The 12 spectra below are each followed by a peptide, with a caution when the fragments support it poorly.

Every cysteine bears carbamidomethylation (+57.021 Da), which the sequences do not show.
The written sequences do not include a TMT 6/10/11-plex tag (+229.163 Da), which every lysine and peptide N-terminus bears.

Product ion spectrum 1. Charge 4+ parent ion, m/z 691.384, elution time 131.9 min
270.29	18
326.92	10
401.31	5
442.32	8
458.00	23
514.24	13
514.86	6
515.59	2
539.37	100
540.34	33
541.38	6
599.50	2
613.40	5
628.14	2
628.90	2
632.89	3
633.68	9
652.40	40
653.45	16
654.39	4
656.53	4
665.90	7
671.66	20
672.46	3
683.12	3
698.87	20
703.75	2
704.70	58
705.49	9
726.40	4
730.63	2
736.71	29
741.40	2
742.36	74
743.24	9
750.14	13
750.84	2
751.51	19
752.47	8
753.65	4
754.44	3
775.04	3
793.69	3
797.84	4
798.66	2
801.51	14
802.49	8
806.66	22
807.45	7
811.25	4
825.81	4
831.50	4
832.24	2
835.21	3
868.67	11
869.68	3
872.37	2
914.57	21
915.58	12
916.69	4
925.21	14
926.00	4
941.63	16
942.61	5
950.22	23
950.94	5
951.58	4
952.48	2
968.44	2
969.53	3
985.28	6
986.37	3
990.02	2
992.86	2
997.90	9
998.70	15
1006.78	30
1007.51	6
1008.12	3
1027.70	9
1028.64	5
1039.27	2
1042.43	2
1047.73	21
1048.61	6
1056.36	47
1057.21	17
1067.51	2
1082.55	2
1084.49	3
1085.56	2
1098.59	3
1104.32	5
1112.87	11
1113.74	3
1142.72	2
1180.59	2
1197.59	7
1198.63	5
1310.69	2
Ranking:
#1 SLEELILDNNQLGDDLVLPGLPR [90%]
Theoretical neutral mass: 2761.5065 Da
Explained intensity: 50%
Bonds covered: 11 of 22
Peak assignments:
| m/z | ion |
|---|---|
| 442.32 | y4 |
| 539.37 | y5 |
| 270.29 | y5²⁺ |
| 652.40 | y6 |
| 326.92 | y6²⁺ |
| 751.51 | y7 |
| 632.89 | y12²⁺ |
| 868.67 | y16²⁺ |
| 925.21 | y17²⁺ |
| 801.51 | b5 |
| 914.57 | b6 |
| 458.00 | b6²⁺ |
| 1027.70 | b7 |
| 1142.72 | b8 |
| 750.14 | b11²⁺ |
| 806.66 | b12²⁺ |
| 950.22 | b15²⁺ |
| 1006.78 | b16²⁺ |
| 1056.36 | b17²⁺ |
| 1112.87 | b18²⁺ |
| 540.34 | y5 iso1 |
| 653.45 | y6 iso1 |
| 752.47 | y7 iso1 |
| 802.49 | b5 iso1 |
| 915.58 | b6 iso1 |
| 1028.64 | b7 iso1 |

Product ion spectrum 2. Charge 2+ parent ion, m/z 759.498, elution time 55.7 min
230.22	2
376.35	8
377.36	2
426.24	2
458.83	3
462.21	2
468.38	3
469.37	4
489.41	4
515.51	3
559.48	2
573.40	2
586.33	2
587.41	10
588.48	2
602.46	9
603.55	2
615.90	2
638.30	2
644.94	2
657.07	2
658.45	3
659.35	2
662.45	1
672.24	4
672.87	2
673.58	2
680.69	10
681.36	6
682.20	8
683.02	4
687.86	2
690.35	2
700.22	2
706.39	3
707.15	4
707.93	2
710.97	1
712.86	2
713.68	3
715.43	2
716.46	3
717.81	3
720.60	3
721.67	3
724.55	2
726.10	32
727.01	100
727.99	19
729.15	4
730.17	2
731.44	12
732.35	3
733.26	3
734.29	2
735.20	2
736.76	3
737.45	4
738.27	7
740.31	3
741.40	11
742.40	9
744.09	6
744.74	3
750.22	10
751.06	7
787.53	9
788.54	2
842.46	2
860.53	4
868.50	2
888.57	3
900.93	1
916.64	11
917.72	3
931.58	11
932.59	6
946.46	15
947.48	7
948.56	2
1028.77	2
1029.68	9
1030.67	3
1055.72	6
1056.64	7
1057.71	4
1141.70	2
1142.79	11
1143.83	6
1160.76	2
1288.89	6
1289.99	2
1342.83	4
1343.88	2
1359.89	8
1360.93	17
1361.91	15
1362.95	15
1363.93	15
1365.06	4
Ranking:
#1 KAEEILK [95%]
Theoretical neutral mass: 1516.9797 Da
Explained intensity: 22%
Bonds covered: 6 of 6
Peak assignments:
| m/z | ion |
|---|---|
| 376.35 | y1 |
| 489.41 | y2 |
| 602.46 | y3 |
| 731.44 | y4 |
| 860.53 | y5 |
| 931.58 | y6 |
| 587.41 | b1 |
| 658.45 | b2 |
| 787.53 | b3 |
| 916.64 | b4 |
| 1029.68 | b5 |
| 1142.79 | b6 |
| 888.57 | a4 |
| 377.36 | y1 iso1 |
| 588.48 | b1 iso1 |
| 603.55 | y3 iso1 |
| 732.35 | y4 iso1 |
| 788.54 | b3 iso1 |
| 917.72 | b4 iso1 |
| 932.59 | y6 iso1 |
| 1030.67 | b5 iso1 |
| 1143.83 | b6 iso1 |

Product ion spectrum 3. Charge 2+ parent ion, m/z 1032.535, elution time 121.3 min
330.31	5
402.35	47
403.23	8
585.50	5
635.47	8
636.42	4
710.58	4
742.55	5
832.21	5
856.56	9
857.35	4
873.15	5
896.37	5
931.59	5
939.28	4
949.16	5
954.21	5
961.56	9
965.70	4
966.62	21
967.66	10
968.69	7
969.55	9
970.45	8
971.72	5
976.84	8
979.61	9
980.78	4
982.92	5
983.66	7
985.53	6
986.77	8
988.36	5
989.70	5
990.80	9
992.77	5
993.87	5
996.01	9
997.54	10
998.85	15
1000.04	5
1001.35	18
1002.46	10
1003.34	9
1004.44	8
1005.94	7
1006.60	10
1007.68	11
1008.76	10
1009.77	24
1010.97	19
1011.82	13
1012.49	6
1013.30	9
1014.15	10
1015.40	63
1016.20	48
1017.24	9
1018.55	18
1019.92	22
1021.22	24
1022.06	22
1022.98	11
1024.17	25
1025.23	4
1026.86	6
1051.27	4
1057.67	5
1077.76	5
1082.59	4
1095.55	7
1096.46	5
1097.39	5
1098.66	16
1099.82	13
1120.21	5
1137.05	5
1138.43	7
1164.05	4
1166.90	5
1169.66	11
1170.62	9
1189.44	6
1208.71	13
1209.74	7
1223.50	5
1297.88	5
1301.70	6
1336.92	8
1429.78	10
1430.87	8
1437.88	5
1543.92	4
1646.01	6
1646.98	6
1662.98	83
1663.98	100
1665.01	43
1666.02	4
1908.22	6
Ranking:
#1 GDPQTQLEAMELYLAR [99%]
Theoretical neutral mass: 2063.0560 Da
Explained intensity: 37%
Bonds covered: 8 of 15
Peak assignments:
| m/z | ion |
|---|---|
| 635.47 | y5 |
| 966.62 | y8 |
| 1095.55 | y9 |
| 1208.71 | y10 |
| 1336.92 | y11 |
| 1437.88 | y12 |
| 1662.98 | y14 |
| 832.21 | y14²⁺ |
| 402.35 | b2 |
| 856.56 | b6 |
| 969.55 | b7 |
| 1098.66 | b8 |
| 1169.66 | b9 |
| 1429.78 | b11 |
| 1077.76 | y9-H2O |
| 1646.01 | y14-NH3 |
| 403.23 | b2 iso1 |
| 636.42 | y5 iso1 |
| 967.66 | y8 iso1 |
| 1096.46 | y9 iso1 |
| 1099.82 | b8 iso1 |
| 1170.62 | b9 iso1 |
| 1209.74 | y10 iso1 |
| 1430.87 | b11 iso1 |
| 1646.98 | y14-NH3 iso1 |
| 1663.98 | y14 iso1 |

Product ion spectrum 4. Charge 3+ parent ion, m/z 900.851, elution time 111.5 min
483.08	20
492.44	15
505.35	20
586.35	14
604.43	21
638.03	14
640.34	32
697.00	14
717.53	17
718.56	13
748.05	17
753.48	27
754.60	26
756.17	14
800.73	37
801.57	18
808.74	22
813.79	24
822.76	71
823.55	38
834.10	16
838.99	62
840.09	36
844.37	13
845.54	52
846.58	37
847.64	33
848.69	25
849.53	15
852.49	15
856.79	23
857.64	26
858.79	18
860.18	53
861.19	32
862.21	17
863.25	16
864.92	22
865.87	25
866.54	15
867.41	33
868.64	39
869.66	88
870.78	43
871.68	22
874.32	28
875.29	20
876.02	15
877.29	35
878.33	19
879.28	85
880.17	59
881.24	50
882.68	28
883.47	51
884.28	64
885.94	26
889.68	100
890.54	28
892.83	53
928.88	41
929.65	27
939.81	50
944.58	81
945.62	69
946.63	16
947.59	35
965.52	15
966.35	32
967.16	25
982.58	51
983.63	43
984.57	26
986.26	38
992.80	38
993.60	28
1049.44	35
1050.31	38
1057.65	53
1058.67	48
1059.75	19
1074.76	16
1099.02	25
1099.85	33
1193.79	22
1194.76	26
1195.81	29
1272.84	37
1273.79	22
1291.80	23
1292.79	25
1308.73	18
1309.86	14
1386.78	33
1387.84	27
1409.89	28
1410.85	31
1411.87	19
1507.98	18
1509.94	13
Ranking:
#1 GPQGALQTPIVTNHLVQLVTAASR [99%]
Theoretical neutral mass: 2699.5285 Da
Explained intensity: 25%
Bonds covered: 12 of 23
Peak assignments:
| m/z | ion |
|---|---|
| 505.35 | y5 |
| 604.43 | y6 |
| 717.53 | y7 |
| 845.54 | y8 |
| 944.58 | y9 |
| 1057.65 | y10 |
| 1194.76 | y11 |
| 1308.73 | y12 |
| 1409.89 | y13 |
| 860.18 | y16²⁺ |
| 640.34 | b5 |
| 753.48 | b6 |
| 982.58 | b8 |
| 1291.80 | b11 |
| 822.76 | b14²⁺ |
| 879.28 | b15²⁺ |
| 928.88 | b16²⁺ |
| 992.80 | b17²⁺ |
| 1049.44 | b18²⁺ |
| 586.35 | y6-H2O |
| 1309.86 | y12 iso1 |

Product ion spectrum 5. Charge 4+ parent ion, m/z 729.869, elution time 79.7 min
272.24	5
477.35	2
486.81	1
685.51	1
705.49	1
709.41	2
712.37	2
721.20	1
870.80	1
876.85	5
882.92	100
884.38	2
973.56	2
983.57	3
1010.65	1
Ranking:
#1 TTQQGQVYFLHTQTGVSTWHDPR [60%]
Peak assignments:
| m/z | ion |
|---|---|
| 272.24 | y2 |

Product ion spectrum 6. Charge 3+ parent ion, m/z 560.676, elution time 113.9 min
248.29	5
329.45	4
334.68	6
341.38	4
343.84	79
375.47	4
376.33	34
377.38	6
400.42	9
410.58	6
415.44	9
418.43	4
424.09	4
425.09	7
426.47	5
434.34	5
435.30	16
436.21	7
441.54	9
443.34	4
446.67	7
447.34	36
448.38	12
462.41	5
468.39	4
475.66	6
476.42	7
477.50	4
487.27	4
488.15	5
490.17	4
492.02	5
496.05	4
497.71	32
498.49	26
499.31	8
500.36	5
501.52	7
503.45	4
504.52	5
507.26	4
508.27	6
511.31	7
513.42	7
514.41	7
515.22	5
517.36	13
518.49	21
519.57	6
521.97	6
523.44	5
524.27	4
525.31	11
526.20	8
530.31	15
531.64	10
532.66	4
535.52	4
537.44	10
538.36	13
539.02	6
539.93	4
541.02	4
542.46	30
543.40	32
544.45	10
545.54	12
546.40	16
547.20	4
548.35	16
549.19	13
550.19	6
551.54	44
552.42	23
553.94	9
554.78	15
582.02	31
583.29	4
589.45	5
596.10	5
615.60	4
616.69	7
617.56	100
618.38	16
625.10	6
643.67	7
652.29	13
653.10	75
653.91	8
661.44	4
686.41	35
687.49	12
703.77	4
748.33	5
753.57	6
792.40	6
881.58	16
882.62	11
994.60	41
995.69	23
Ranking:
#1 FVYLELPAAAK [99%]
Theoretical neutral mass: 1679.0064 Da
Explained intensity: 49%
Bonds covered: 7 of 10
Peak assignments:
| m/z | ion |
|---|---|
| 376.33 | y1 |
| 447.34 | y2 |
| 518.49 | y3 |
| 589.45 | y4 |
| 686.41 | y5 |
| 343.84 | y5²⁺ |
| 400.42 | y6²⁺ |
| 476.42 | b2 |
| 881.58 | b5 |
| 441.54 | b5²⁺ |
| 994.60 | b6 |
| 497.71 | b6²⁺ |
| 546.40 | b7²⁺ |
| 582.02 | b8²⁺ |
| 617.56 | b9²⁺ |
| 653.10 | b10²⁺ |
| 537.44 | b7-H2O²⁺ |
| 554.78 | precursor-H2O³⁺ |
| 519.57 | y3 iso1 |
| 687.49 | y5 iso1 |
| 882.62 | b5 iso1 |
| 995.69 | b6 iso1 |

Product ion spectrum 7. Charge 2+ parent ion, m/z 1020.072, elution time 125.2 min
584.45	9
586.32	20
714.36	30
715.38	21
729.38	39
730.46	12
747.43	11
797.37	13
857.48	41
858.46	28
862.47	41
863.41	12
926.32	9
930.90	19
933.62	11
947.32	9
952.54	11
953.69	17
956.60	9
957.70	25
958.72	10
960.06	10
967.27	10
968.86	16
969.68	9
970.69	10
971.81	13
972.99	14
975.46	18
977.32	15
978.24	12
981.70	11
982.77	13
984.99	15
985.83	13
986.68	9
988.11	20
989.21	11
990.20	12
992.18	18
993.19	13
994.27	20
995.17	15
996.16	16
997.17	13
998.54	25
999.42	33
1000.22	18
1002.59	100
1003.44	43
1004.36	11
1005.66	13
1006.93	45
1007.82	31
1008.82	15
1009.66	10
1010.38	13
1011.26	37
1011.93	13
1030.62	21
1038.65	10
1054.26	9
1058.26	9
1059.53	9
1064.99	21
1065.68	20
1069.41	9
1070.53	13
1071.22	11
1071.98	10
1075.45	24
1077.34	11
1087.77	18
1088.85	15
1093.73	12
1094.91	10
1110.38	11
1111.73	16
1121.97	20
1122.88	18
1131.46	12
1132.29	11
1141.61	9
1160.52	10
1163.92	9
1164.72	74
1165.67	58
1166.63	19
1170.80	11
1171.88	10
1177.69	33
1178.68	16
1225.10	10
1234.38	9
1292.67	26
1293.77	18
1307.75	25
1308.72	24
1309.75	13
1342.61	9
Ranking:
#1 QLLYDFPWTNVGK [90%]
Theoretical neutral mass: 2038.1293 Da
Explained intensity: 13%
Bonds covered: 3 of 12
Peak assignments:
| m/z | ion |
|---|---|
| 1030.62 | y7 |
| 1177.69 | y8 |
| 584.45 | b3 |
| 862.47 | b5 |
| 729.38 | b4-H2O or y5-H2O |
| 747.43 | y5 or b4 |
| 1292.67 | y9 or b8 |
| 1011.26 | precursor-H2O²⁺ |
| 863.41 | b5 iso1 |
| 1178.68 | y8 iso1 |

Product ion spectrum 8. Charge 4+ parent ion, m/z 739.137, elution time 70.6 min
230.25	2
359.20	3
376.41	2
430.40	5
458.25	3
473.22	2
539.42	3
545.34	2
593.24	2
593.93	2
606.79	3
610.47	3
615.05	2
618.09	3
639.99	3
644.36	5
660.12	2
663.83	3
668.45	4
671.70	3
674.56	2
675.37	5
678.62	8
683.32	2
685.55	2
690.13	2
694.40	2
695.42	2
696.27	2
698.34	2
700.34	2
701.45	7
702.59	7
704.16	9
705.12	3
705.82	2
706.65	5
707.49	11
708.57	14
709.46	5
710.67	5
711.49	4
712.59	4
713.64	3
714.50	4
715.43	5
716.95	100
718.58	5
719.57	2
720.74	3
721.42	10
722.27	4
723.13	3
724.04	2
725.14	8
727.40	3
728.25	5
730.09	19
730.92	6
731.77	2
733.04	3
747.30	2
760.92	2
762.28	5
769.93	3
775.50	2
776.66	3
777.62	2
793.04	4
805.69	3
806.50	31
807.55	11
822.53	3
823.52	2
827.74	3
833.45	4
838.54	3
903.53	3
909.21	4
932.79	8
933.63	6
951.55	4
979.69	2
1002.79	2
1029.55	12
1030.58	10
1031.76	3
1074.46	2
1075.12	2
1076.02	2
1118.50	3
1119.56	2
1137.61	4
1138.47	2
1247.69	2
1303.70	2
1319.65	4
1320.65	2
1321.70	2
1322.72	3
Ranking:
#1 GTESAFEGEYTHHKDPGIYK [99%]
Theoretical neutral mass: 2952.5226 Da
Explained intensity: 38%
Bonds covered: 9 of 19
Peak assignments:
| m/z | ion |
|---|---|
| 376.41 | y1 |
| 539.42 | y2 |
| 806.50 | y5 |
| 708.57 | y8²⁺ |
| 909.21 | y11²⁺ |
| 675.37 | b5 |
| 822.53 | b6 |
| 951.55 | b7 |
| 1137.61 | b9 |
| 678.62 | b14³⁺ |
| 716.95 | b15³⁺ |
| 903.53 | y6-H2O |
| 807.55 | y5 iso1 |
| 823.52 | b6 iso1 |
| 1138.47 | b9 iso1 |

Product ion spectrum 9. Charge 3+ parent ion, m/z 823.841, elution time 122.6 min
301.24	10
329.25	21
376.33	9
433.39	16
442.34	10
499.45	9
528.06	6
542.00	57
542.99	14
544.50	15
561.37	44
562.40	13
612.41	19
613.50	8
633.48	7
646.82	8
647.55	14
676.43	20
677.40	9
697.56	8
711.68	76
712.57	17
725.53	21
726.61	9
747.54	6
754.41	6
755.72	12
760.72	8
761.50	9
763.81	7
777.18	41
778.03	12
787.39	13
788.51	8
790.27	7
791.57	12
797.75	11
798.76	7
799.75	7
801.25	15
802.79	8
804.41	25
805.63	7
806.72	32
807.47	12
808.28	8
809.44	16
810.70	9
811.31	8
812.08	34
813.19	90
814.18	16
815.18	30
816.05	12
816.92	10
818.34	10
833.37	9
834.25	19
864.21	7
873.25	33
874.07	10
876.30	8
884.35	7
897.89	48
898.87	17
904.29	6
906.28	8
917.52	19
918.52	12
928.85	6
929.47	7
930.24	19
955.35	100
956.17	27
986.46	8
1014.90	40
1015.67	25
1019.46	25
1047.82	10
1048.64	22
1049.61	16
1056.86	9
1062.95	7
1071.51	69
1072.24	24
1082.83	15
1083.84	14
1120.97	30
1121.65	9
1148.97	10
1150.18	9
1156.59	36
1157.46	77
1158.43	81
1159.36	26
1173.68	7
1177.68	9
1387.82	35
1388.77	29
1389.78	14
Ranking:
#1 VLGLIKPLEMLQDQGK [99%]
Theoretical neutral mass: 2468.5009 Da
Explained intensity: 49%
Bonds covered: 14 of 15
Peak assignments:
| m/z | ion |
|---|---|
| 376.33 | y1 |
| 433.39 | y2 |
| 561.37 | y3 |
| 676.43 | y4 |
| 804.41 | y5 |
| 917.52 | y6 |
| 1048.64 | y7 |
| 1177.68 | y8 |
| 1387.82 | y10 |
| 873.25 | y11²⁺ |
| 929.47 | y12²⁺ |
| 986.46 | y13²⁺ |
| 1014.90 | y14²⁺ |
| 1071.51 | y15²⁺ |
| 329.25 | b1 |
| 442.34 | b2 |
| 499.45 | b3 |
| 612.41 | b4 |
| 725.53 | b5 |
| 1082.83 | b6 |
| 542.00 | b6²⁺ |
| 646.82 | b8²⁺ |
| 711.68 | b9²⁺ |
| 777.18 | b10²⁺ |
| 897.89 | b12²⁺ |
| 955.35 | b13²⁺ |
| 1019.46 | b14²⁺ |
| 1047.82 | b15²⁺ |
| 787.39 | y5-NH3 |
| 864.21 | y11-H2O²⁺ |
| 301.24 | a1 |
| 697.56 | a5 |
| 562.40 | y3 iso1 |
| 613.50 | b4 iso1 |
| 677.40 | y4 iso1 |
| 726.61 | b5 iso1 |
| 788.51 | y5-NH3 iso1 |
| 918.52 | y6 iso1 |
| 1049.61 | y7 iso1 |
| 1388.77 | y10 iso1 |

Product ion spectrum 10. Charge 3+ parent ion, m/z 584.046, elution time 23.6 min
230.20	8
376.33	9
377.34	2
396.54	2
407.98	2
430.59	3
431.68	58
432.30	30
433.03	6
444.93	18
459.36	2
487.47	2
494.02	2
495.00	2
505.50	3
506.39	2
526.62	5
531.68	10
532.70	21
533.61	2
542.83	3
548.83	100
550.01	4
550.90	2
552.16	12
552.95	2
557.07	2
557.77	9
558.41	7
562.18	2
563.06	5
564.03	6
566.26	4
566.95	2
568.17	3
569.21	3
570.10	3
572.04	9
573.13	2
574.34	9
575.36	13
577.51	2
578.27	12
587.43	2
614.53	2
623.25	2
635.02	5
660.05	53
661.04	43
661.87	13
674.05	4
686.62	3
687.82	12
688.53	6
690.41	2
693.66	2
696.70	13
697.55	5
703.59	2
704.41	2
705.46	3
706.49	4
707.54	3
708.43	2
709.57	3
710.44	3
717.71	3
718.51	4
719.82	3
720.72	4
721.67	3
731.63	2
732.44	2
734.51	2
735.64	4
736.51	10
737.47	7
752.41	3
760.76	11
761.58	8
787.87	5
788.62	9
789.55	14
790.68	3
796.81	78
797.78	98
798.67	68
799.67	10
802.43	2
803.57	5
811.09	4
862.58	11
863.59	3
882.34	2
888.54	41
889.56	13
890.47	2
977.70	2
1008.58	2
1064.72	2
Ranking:
#1 KVSDKEK [98%]
Theoretical neutral mass: 1749.1172 Da
Explained intensity: 20%
Bonds covered: 5 of 6
Peak assignments:
| m/z | ion |
|---|---|
| 376.33 | y1 |
| 862.58 | y3 |
| 431.68 | y3²⁺ |
| 977.70 | y4 |
| 1064.72 | y5 |
| 532.70 | y5²⁺ |
| 587.43 | b1 |
| 686.62 | b2 |
| 888.54 | b4 |
| 444.93 | b4²⁺ |
| 687.82 | b6²⁺ |
| 578.27 | precursor-H2O³⁺ |
| 377.34 | y1 iso1 |
| 863.59 | y3 iso1 |
| 889.56 | b4 iso1 |

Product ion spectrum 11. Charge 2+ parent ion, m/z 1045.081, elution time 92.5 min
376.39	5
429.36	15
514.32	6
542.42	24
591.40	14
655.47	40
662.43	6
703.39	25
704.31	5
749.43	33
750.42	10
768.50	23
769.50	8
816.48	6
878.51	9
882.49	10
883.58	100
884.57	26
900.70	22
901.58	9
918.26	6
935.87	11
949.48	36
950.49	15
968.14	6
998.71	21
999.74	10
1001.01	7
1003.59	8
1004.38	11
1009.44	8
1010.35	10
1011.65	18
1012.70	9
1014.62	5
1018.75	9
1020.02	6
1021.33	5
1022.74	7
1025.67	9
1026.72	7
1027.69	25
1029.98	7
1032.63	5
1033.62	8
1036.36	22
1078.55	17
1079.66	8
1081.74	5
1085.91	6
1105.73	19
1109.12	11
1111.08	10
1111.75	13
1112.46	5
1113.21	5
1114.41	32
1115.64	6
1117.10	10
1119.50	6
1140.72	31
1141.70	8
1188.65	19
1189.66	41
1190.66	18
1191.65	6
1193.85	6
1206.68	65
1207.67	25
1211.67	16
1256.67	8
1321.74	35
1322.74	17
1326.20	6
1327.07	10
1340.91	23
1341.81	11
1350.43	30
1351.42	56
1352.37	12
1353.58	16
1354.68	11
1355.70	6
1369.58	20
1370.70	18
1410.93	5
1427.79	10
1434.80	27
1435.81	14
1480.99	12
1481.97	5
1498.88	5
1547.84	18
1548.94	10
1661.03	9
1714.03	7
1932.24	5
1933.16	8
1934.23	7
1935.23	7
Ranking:
#1 AQLLLDQEAESASQK [99%]
Theoretical neutral mass: 2088.1468 Da
Explained intensity: 56%
Bonds covered: 12 of 14
Peak assignments:
| m/z | ion |
|---|---|
| 376.39 | y1 |
| 591.40 | y3 |
| 662.43 | y4 |
| 749.43 | y5 |
| 878.51 | y6 |
| 949.48 | y7 |
| 1078.55 | y8 |
| 1206.68 | y9 |
| 1321.74 | y10 |
| 1434.80 | y11 |
| 1547.84 | y12 |
| 1661.03 | y13 |
| 429.36 | b2 |
| 542.42 | b3 |
| 655.47 | b4 |
| 768.50 | b5 |
| 883.58 | b6 |
| 1011.65 | b7 |
| 1140.72 | b8 |
| 1211.67 | b9 |
| 1340.91 | b10 |
| 1427.79 | b11 |
| 1498.88 | b12 |
| 1714.03 | b14 |
| 1188.65 | y9-H2O |
| 1189.66 | y9-NH3 |
| 1193.85 | b9-H2O |
| 1410.93 | b11-NH3 |
| 514.32 | a3 |
| 1036.36 | precursor-H2O²⁺ |
| 750.42 | y5 iso1 |
| 769.50 | b5 iso1 |
| 884.57 | b6 iso1 |
| 950.49 | y7 iso1 |
| 1012.70 | b7 iso1 |
| 1079.66 | y8 iso1 |
| 1141.70 | b8 iso1 |
| 1190.66 | y9-NH3 iso1 |
| 1207.67 | y9 iso1 |
| 1341.81 | b10 iso1 |
| 1435.81 | y11 iso1 |
| 1548.94 | y12 iso1 |

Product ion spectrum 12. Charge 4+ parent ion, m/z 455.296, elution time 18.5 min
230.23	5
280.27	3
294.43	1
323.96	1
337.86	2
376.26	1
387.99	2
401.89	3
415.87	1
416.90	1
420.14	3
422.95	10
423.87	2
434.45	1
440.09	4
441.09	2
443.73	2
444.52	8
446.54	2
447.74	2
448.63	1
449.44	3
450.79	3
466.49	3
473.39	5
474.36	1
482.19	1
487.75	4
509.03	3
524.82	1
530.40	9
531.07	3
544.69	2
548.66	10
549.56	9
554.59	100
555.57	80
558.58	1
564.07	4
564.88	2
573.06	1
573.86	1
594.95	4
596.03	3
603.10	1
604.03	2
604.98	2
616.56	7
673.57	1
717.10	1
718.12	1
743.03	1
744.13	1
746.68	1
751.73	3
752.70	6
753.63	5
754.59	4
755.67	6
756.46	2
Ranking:
#1 KSQEGKPK [90%]
Theoretical neutral mass: 1817.1546 Da
Explained intensity: 7%
Bonds covered: 4 of 7
Peak assignments:
| m/z | ion |
|---|---|
| 473.39 | y2 |
| 444.52 | y4²⁺ |
| 509.03 | y5²⁺ |
| 616.56 | y7²⁺ |
| 466.49 | b4²⁺ |
| 474.36 | y2 iso1 |

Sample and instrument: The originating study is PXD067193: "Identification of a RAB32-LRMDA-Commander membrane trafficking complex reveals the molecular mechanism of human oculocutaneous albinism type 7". Source organism: Homo sapiens. The study identifies LRMDA as a Commander (Retriever) binding protein that links Commander to RAB32, and tests its role in melanosome biogenesis and oculocutaneous albinism type 7. GFP-trap interactomes of GFP-LRMDA (wild type and point mutants) versus GFP in RPE1-hTERT cells, and of GFP-VPS26C in MNT1 melanocytes, were quantified with TMT multiplexed proteomics. Recorded for this sample: material: GFP-trap pulldown from cultured cells; treatment: GFP-trap pull-down; method: TMT 10plex, high-pH fractionated, SPS-MS3, Proteome Discoverer result file. Peptides were generated by digestion with trypsin. Ions fragmented via CID. Fragment tolerance: 0.5 m/z.